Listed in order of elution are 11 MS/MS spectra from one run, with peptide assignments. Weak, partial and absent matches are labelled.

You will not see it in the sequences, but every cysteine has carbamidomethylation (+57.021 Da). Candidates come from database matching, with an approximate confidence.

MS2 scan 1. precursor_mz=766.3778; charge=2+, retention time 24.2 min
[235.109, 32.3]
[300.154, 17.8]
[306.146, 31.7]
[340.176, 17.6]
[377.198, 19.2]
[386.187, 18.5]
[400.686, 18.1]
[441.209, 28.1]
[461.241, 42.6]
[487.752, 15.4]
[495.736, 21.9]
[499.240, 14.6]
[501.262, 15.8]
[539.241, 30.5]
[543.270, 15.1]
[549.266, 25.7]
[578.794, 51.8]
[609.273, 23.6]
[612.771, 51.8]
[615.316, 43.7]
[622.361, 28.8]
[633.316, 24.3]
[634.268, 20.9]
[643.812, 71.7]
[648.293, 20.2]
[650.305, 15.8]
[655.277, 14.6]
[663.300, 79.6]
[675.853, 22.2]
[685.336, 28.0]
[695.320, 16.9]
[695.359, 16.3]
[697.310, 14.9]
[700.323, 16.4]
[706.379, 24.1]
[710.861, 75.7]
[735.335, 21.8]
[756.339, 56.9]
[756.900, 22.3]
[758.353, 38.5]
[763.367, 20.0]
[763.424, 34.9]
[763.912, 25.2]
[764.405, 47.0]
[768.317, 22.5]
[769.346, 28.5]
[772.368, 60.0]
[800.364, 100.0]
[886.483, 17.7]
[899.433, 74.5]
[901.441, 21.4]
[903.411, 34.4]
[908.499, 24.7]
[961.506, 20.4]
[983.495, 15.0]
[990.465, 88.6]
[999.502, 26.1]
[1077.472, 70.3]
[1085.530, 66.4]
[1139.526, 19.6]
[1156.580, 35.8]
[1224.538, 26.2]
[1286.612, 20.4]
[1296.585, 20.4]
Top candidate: FVEASVVHNTGSER
Chance of being right: 90%
Precursor error: -1.1 ppm
Matched intensity: 30%
Taxon: Arabidopsis thaliana
Precursor neutral mass: 1530.741 Da
Annotated peaks:
y7: 800.364
y6: 663.300
y8: 899.433
y10: 1085.530
y11++: 578.794
b6-H2O: 615.316
y11: 1156.580
y8-H2O++: 441.209
y5: 549.266
b6: 633.316
y11-NH3: 1139.526
y7++: 400.686
int(VEA): 300.154
y10++: 543.270
b9: 983.495

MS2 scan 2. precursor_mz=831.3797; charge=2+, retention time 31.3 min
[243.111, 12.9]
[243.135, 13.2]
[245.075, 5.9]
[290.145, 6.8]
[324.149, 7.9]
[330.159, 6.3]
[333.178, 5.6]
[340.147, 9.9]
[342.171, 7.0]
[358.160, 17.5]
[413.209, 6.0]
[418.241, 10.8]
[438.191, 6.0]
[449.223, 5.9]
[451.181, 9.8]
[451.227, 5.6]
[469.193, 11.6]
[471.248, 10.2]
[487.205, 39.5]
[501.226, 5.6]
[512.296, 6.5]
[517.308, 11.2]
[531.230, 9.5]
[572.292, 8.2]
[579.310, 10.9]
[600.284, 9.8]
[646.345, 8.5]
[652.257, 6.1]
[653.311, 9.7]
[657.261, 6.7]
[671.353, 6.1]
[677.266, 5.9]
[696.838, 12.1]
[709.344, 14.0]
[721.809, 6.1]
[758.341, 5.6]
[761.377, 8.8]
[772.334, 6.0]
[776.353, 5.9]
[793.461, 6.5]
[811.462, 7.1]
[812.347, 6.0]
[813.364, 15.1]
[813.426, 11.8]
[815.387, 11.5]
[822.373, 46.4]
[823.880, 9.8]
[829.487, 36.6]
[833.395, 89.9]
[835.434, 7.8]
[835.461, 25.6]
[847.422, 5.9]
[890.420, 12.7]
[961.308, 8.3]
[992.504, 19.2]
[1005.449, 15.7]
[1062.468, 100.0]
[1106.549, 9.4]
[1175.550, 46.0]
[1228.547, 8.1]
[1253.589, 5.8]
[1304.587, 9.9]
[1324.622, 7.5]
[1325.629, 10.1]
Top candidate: EDLELGDEDEVKDR
Chance of being right: 99%
Precursor error: +1.2 ppm
Matched intensity: 48%
Precursor neutral mass: 1660.745 Da
Annotated peaks:
y9: 1062.468
prec-H2O++: 822.373
y10: 1175.550
b4: 487.205
b3: 358.160
y8: 1005.449
y12++: 709.344
int(LE): 243.135
y7: 890.420
b4-H2O: 469.193
y4: 517.308
y3: 418.241
int(DLEL): 471.248
b3-H2O: 340.147
y11: 1304.587
b5: 600.284
y6: 761.377
y5: 646.345
a5: 572.292
y2: 290.145
b7: 772.334
b2: 245.075
y13-NH3++: 758.341

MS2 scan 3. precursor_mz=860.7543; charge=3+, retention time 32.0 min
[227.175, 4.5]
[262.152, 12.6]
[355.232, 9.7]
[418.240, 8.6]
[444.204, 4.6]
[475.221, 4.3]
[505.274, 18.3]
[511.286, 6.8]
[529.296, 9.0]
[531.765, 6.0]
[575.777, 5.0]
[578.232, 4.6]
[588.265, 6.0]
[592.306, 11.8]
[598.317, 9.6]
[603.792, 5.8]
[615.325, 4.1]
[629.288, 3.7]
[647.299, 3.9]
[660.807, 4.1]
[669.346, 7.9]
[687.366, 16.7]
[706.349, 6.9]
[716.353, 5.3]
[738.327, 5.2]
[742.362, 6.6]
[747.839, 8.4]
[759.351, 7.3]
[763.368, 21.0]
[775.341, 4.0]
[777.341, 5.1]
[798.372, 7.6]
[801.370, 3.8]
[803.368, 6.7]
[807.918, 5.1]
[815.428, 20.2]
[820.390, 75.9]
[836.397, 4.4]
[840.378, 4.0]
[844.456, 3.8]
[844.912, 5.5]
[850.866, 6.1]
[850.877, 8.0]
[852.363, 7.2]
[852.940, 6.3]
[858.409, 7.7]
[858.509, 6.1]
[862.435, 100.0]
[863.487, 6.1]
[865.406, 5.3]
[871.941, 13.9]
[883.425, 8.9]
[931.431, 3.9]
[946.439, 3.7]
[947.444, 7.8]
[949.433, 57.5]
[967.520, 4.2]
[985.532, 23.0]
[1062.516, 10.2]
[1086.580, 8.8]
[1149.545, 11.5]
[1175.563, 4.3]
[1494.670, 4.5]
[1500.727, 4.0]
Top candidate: ILQSSSAQGLTSSGGGSLEGGNSSGVSR
Chance of being right: 99%
Precursor error: -0.5 ppm
Matched intensity: 62%
Precursor neutral mass: 2579.241 Da
Annotated peaks:
y9: 820.390
y10: 949.433
b10: 985.532
y8: 763.368
b8: 815.428
y5: 505.274
b7: 687.366
y2: 262.152
y6: 592.306
y12: 1149.545
y11: 1062.516
b3: 355.232
b6-H2O: 598.317
b5: 529.296
y20++: 883.425
b11: 1086.580
y4: 418.240
y17++: 747.839
b7-H2O: 669.346
y21++: 947.444
y18++: 798.372
y7: 706.349
b5-H2O: 511.286
y9-NH3: 803.368
y11++: 531.765
y13++: 603.792
b2: 227.175
y17: 1494.670
y10++: 475.221
b10-H2O: 967.520
y15++: 660.807
b17-H2O: 1500.727
y10-H2O: 931.431

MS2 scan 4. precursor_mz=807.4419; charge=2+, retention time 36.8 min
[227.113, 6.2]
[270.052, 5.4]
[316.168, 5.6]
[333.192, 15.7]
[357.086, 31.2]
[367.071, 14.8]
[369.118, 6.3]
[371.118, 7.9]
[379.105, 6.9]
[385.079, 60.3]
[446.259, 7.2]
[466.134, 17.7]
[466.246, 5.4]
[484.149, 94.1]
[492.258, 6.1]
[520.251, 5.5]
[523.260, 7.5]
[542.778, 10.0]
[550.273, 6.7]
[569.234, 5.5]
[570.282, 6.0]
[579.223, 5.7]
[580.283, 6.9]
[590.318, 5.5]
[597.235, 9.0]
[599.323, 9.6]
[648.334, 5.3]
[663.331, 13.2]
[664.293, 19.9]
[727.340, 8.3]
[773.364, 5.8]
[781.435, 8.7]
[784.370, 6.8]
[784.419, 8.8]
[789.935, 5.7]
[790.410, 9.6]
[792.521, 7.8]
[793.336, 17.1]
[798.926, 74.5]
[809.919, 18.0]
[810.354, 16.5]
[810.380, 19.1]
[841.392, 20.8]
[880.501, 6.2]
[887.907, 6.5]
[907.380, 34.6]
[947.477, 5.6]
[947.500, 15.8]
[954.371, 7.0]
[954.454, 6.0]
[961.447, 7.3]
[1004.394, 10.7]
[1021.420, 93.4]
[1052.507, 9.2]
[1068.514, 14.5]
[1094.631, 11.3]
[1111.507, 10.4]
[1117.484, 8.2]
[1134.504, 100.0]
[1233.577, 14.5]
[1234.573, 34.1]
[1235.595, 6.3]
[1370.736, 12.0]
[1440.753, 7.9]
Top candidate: SRFETLVNHLIER
Chance of being right: 99%
Precursor error: +0.4 ppm
Matched intensity: 16%
Precursor neutral mass: 1612.869 Da
Annotated peaks:
prec-NH3++: 798.926
b8: 947.500
y11: 1370.736
y9: 1094.631
b9++: 542.778
b10++: 599.323
y6: 781.435
b2-NH3: 227.113
y7: 880.501
a4: 492.258
b10-H2O++: 590.318
b4: 520.251

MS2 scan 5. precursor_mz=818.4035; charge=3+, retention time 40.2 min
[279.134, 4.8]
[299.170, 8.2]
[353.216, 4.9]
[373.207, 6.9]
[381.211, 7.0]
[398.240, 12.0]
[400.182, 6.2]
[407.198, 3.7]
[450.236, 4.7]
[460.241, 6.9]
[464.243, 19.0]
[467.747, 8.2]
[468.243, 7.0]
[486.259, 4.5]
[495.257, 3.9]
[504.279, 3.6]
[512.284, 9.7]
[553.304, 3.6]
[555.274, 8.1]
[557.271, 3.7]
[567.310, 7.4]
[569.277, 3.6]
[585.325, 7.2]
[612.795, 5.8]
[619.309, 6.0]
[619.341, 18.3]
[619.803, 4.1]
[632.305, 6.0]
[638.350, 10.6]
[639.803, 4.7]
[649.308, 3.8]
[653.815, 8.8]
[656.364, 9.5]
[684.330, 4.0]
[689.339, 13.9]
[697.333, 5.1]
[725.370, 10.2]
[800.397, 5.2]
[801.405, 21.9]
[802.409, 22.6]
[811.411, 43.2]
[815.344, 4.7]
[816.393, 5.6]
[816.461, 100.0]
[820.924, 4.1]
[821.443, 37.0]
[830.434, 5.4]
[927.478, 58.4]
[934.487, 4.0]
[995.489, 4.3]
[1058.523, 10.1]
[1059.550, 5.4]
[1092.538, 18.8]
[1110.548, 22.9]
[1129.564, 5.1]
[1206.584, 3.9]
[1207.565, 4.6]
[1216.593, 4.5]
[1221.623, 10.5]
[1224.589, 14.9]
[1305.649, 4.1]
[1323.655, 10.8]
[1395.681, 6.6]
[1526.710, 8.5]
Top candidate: VTELHNVSDLESAMPQEISPEK
Chance of being right: 90%
Precursor error: +3.9 ppm
Matched intensity: 24%
Precursor neutral mass: 2452.189 Da
Annotated peaks:
y8: 927.478
y8++: 464.243
b13-H2O++: 689.339
y9: 1058.523
b12-H2O++: 653.815
b14: 1526.710
y3: 373.207
y4: 460.241
b13: 1395.681
b11++: 619.309
y7: 830.434
y10: 1129.564
y11: 1216.593
b9: 995.489
y7-NH3++: 407.198

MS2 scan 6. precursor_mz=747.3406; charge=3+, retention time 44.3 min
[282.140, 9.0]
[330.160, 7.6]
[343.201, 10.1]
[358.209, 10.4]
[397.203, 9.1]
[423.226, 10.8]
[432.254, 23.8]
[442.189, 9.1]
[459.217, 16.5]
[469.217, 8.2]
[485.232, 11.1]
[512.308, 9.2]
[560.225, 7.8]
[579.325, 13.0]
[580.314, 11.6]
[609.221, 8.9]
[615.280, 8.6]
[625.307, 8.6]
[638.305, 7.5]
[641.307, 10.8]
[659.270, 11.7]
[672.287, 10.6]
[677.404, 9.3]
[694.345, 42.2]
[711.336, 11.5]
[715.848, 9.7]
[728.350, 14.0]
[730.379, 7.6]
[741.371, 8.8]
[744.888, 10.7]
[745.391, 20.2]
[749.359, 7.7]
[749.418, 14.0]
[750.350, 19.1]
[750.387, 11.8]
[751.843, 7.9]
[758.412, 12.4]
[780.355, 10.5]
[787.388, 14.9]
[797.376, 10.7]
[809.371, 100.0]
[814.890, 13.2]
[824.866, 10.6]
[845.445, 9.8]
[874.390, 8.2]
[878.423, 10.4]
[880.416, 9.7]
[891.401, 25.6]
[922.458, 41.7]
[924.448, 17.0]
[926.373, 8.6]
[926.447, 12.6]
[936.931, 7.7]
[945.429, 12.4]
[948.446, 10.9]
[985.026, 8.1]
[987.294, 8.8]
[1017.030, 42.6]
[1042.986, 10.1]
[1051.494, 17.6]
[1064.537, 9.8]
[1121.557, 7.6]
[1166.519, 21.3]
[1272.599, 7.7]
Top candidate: ASVNSPTASQMDELDDFSIGR
Chance of being right: 90%
Precursor error: -2.8 ppm
Matched intensity: 38%
Precursor neutral mass: 2239.000 Da
Annotated peaks:
y7: 809.371
y6: 694.345
y8: 922.458
y16++: 891.401
y4: 432.254
y10: 1166.519
y9: 1051.494
b5: 459.217
b8: 728.350
y5: 579.325
int(PTASQ): 485.232
b9-H2O: 797.376
b5-NH3: 442.189

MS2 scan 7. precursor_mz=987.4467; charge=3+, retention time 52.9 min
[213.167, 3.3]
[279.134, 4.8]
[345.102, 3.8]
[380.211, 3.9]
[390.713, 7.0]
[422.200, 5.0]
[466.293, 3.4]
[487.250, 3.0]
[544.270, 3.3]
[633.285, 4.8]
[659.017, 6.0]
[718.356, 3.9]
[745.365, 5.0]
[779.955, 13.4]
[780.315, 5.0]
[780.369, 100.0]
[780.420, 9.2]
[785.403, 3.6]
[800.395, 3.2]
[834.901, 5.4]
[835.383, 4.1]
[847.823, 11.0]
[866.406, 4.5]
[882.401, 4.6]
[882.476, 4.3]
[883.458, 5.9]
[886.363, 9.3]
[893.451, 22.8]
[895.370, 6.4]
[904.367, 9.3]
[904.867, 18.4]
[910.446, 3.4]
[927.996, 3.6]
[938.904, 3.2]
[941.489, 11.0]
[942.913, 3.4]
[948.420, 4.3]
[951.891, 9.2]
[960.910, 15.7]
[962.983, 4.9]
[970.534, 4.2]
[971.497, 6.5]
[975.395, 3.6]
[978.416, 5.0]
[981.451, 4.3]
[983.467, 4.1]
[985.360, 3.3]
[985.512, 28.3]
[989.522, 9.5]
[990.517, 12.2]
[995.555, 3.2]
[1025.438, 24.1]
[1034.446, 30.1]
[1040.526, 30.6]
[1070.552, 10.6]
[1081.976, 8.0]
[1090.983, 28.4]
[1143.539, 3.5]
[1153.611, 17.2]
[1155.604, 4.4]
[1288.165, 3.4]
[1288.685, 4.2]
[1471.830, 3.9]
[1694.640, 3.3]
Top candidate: SSTHPSSGFDGSTSEDDILFLPETMFR
Chance of being right: 60%
Precursor neutral mass: 2959.318 Da
Annotated peaks:
y6: 780.369
y8: 1040.526
b20++: 1034.446
b21++: 1090.983
b20-H2O++: 1025.438
y7: 893.451
b18++ isotope: 904.867
y9: 1153.611
b19++: 960.910
b17++: 847.823
b18++: 904.367
b19-H2O++: 951.891
b21-H2O++: 1081.976
b18-H2O++: 895.370
prec-H2O+++: 981.451
b17: 1694.640

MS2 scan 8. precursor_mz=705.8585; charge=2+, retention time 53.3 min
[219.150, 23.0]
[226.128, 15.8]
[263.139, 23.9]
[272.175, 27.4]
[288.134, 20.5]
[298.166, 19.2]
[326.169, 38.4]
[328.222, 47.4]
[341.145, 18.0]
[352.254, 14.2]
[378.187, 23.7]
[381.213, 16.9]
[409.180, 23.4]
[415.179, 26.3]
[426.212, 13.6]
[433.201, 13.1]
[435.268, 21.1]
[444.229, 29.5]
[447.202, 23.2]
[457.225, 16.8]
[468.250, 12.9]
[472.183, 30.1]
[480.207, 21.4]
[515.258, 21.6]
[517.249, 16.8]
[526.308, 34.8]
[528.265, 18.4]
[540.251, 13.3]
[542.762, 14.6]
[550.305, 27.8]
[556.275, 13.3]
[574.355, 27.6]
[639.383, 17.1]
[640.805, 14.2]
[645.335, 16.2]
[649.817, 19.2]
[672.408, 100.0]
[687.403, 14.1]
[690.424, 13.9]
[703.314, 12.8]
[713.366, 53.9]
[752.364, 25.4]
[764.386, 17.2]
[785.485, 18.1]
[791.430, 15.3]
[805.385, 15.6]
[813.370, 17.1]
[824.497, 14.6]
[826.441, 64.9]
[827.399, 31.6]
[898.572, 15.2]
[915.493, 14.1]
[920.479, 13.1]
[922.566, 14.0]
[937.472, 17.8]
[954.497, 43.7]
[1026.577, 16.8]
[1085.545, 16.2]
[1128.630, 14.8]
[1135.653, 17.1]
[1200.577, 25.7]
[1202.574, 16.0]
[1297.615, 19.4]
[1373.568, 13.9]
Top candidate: LPDMQLYDLFR
Chance of being right: 99%
Precursor error: +0.8 ppm
Matched intensity: 24%
Precursor neutral mass: 1409.702 Da
Annotated peaks:
y6: 826.441
y5: 713.366
y7: 954.497
b3: 326.169
int(PDMQ): 472.183
y9: 1200.577
y3: 435.268
y10: 1297.615
y7-NH3: 937.472
y8: 1085.545
y10-NH3++: 640.805

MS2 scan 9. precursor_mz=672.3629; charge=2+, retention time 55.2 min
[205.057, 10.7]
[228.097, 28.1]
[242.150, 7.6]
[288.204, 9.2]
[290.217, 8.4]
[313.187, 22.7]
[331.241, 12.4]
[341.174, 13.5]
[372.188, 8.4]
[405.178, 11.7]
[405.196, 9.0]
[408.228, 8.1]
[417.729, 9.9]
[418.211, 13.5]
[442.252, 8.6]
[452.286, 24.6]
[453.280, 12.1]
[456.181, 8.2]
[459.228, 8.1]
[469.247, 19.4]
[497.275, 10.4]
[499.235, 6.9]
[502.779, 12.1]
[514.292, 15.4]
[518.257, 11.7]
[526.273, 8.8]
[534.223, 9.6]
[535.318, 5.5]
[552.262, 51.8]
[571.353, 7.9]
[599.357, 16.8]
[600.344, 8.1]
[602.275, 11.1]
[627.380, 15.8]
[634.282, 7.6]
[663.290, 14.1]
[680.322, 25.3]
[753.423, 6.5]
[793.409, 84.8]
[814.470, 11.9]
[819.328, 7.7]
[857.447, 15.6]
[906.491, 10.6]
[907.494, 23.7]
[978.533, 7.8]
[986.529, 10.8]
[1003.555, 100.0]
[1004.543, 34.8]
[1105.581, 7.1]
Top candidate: (+42.01)-ANLPILQFEEK
Chance of being right: 99%
Precursor error: -1.5 ppm
Matched intensity: 53%
Precursor neutral mass: 1342.711 Da
Annotated peaks:
y8: 1003.555
y6: 793.409
y4: 552.262
b2: 228.097
y5: 680.322
int(PILQ): 452.286
a3: 313.187
int(PILQF): 599.357
y5-NH3: 663.290
int(QFE): 405.178
int(LQFE): 518.257
y8-NH3: 986.529
y7: 906.491
y3: 405.196
int(LQ): 242.150

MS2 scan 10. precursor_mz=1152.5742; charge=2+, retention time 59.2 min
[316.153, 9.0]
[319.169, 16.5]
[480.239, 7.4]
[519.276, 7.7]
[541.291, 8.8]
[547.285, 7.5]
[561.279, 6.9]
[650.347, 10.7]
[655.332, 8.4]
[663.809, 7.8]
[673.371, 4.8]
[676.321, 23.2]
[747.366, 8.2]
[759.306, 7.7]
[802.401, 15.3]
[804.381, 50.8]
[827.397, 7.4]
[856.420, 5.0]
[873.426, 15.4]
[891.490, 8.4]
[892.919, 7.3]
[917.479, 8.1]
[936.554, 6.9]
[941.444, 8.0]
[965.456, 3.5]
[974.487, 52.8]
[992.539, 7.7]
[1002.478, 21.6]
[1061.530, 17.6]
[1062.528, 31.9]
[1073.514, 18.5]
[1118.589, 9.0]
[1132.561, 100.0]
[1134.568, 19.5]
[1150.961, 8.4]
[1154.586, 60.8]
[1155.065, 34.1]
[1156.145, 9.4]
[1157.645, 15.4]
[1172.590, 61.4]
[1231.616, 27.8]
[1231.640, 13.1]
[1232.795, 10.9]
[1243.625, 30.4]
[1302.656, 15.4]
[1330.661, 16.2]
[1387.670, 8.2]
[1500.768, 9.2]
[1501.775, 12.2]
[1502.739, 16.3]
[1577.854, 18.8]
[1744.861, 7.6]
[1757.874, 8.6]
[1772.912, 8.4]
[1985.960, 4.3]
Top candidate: LDLSMLEAEAVASGLGAEDLGSR
Chance of being right: 99%
Precursor error: +1.0 ppm
Matched intensity: 68%
Taxon: Arabidopsis thaliana
Precursor neutral mass: 2303.134 Da
Annotated peaks:
y12: 1132.561
b11: 1172.590
b11-H2O: 1154.586
y10: 974.487
y8: 804.381
b12: 1243.625
y13: 1231.616
y6: 676.321
b9: 1002.478
b10: 1073.514
y11: 1061.530
y3: 319.169
y16: 1502.739
b13: 1330.661
y14: 1302.656
b8: 873.426
b7: 802.401
b15 isotope: 1501.775
b15: 1500.768
b18: 1757.874
b14: 1387.670
y7: 747.366
y9: 917.479
y18: 1744.861
y5: 547.285
b6: 673.371
b20: 1985.960

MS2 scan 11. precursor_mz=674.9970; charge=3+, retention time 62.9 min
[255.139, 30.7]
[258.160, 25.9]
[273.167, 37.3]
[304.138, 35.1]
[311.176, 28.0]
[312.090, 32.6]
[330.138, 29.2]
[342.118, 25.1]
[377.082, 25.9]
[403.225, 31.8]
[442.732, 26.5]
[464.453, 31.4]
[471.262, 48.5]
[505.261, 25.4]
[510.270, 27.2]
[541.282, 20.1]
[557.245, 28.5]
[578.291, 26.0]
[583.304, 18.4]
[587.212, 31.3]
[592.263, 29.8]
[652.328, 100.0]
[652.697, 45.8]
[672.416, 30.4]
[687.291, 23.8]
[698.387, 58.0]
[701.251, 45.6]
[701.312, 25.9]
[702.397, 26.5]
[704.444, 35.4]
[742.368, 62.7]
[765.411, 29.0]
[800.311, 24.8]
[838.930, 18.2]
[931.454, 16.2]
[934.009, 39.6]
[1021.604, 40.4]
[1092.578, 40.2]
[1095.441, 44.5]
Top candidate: DENCLSVIAQQLFDSVGK
Chance of being right: 60%
Precursor neutral mass: 2021.969 Da
Annotated peaks:
y6: 652.328
b6-H2O: 701.251
y10: 1092.578
y7: 765.411
y5: 505.261
b7-H2O: 800.311

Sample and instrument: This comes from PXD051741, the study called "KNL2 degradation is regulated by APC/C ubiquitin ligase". This sample is of Arabidopsis thaliana origin. Conditions of this sample: extract: IgG bead affinity purification, in-gel tryptic digest. Peptides were generated by digestion with trypsin. Mass spectrometer: maXis.